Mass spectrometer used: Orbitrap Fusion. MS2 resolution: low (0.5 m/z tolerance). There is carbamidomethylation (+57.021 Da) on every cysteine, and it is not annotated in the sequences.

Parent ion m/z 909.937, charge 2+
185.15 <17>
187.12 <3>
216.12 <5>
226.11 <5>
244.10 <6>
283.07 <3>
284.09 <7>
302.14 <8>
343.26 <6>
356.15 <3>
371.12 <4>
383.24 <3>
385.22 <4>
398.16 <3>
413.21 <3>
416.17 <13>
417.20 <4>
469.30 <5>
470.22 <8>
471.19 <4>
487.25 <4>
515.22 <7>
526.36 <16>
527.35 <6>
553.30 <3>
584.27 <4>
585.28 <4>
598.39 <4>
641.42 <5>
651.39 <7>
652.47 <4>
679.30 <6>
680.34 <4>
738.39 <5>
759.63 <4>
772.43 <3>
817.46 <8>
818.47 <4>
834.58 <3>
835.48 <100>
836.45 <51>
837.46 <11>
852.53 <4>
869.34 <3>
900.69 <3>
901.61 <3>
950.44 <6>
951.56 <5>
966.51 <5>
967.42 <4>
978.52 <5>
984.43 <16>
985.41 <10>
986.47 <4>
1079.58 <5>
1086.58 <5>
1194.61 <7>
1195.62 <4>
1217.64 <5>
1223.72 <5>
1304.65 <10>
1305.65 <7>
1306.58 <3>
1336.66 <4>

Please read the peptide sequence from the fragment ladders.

Charge 2+ and m/z 909.937 put the neutral mass of the precursor at 1817.859 Da.

Starting from water plus a proton (19.018), the y series reads from the C-terminus:
y? 185.15: +166.13 = a gap that this step does not resolve
y? 413.21: +228.06 = perhaps D + L/I, or E + V, or M + P, or N + N (order unknown)
y? 526.36: +113.15 = L/I
y? 641.42: +115.06 = D
y? 738.39: +96.97 = P
y? 835.48: +97.09 = P
y? 950.44: +114.96 = D
y? 1086.58: +136.14 = a gap that this step does not resolve
y? 1217.64: +131.06 = M
y? 1304.65: +87.01 = S
Subtract the last y ion from the whole peptide (MH+): 514.22 = a gap that this step does not resolve

Here is the b series, read from the N-terminus and starting from a proton (1.007):
b? 302.14: +301.13 = perhaps D + W (order unknown)
b? 416.17: +114.03 = N
b? 515.22: +99.05 = V
b? 869.34: +354.12 = a gap that this step does not resolve
b? 984.43: +115.09 = D

What the steps support is [301.13]NVSM[136.14]DPPDL[228.06][166.13]; they leave the rest open. Any L could be I.

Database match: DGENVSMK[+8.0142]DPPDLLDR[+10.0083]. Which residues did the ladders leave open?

DGE accounts for the 301.13 gap (calc. 301.091).
K[+8.0142] accounts for the 136.14 gap (calc. 136.109).
LD accounts for the 228.06 gap (calc. 228.111).
R[+10.0083] accounts for the 166.13 gap (calc. 166.109).
The whole peptide comes to 1817.858 Da, against 1817.859 measured.

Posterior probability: 99%
Ions assigned: 185.15 y1, 283.07 y2-NH3, 284.09 b3-H2O, 302.14 b3, 398.16 b4-H2O, 413.21 y3, 416.17 b4, 417.20 b4 13C, 487.25 a5, 515.22 b5, 526.36 y4, 527.35 y4 13C, 584.27 b6-H2O, 641.42 y5, 738.39 y6, 817.46 y7-H2O, 835.48 y7, 836.45 y7 13C, 869.34 b8, 950.44 y8, 951.56 y8 13C, 966.51 b9-H2O, 984.43 b9, 985.41 b9 13C, 1086.58 y9, 1217.64 y10, 1304.65 y11, 1305.65 y11 13C